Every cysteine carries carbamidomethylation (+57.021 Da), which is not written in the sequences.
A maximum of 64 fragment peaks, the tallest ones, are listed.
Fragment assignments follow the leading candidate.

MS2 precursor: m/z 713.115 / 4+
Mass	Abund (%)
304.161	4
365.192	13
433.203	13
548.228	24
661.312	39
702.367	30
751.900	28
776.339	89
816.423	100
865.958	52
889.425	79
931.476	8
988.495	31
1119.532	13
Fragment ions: {"y2": 304.16, "b3": 365.19, "y3": 433.20, "y4": 548.23, "y5": 661.31, "b13^2": 702.37, "b14^2": 751.90, "y6": 776.34, "b15^2": 816.42, "b16^2": 865.96, "y7": 889.43, "b17^2": 931.48, "y8": 988.50, "y9": 1119.53}
Candidate sequences:
1. NIHPSKVVQVGDEVEVMVLDIDEER 0.99
PTMs: none
Monoisotopic mass: 2848.4277 Da
Intensity explained: 100%
Cleavages seen: 12 of 24
Protein match: 30S ribosomal protein S1 (rpsA, Q88M03)
Protein positions: 333-357
Protein's organism: Pseudomonas putida
Observed mass: 2848.431 Da

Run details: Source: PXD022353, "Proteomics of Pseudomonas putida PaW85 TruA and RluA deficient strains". Source species: Pseudomonas putida KT2440. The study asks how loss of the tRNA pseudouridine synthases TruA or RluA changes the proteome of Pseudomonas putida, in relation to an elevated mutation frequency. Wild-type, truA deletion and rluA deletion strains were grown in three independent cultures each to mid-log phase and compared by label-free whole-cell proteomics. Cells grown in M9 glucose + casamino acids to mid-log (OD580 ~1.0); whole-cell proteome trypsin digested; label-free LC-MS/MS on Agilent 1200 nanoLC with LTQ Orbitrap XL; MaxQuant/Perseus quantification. The sample: strain: PaW85 (KT2440 isogenic); material: whole cells; genotype: truA deletion; medium: M9 glucose + casamino acids; time: mid-log phase. Digestion enzyme: trypsin. Instrument for these spectra: LTQ Orbitrap XL.